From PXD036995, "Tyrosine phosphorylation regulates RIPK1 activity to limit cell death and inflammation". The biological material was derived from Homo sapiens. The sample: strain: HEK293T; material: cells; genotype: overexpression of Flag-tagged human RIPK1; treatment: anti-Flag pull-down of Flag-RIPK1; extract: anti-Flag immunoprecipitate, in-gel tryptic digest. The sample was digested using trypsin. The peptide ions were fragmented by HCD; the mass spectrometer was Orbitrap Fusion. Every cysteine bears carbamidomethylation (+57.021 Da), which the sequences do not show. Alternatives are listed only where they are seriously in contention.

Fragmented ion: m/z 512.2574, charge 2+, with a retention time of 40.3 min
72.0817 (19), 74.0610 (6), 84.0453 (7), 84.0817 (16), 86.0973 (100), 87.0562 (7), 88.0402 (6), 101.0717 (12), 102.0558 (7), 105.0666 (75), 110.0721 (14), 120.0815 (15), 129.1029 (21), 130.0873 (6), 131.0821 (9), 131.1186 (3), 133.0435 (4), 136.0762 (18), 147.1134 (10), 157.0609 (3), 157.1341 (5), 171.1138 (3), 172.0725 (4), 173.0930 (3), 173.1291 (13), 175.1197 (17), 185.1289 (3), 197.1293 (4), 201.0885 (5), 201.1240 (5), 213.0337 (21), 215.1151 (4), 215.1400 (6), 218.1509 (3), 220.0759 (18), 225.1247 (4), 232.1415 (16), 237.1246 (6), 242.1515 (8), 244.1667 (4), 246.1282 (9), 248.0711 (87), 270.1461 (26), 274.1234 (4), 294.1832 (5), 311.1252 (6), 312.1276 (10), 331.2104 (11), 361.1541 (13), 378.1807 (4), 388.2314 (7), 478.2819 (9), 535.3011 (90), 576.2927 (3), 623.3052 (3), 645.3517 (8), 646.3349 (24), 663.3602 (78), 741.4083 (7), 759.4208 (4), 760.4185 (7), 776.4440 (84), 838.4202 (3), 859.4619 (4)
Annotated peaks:
y(1): 175.1197
y(2): 232.1415
y(3): 331.2104
y(4): 478.2819
y(5): 535.3011
y(6): 663.3602
y(7): 776.4440
b(2): 248.0711
b(3): 361.1541
y(2)-NH3: 215.1151
y(6)-NH3: 646.3349
y(7)-NH3: 759.4208
a(2): 220.0759
LQ internal: 242.1515
CL-CO internal: 246.1282
CL internal: 274.1234
imm(V): 72.0817
imm(Q-NH3): 84.0453
imm(L/I): 86.0973
imm(Q): 101.0717
imm(F): 120.0815
imm(C(cam)): 133.0435
Best candidate: SCLQGFVGR
Assignment confidence: 99%
Modifications: only the fixed ones | Chemical formula: C43H70N14O13S | Monoisotopic mass: 1022.4967 Da | Share of listed intensity explained: 62% | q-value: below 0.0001 | Protein's organism: Homo sapiens | Precursor neutral mass: 1022.500 Da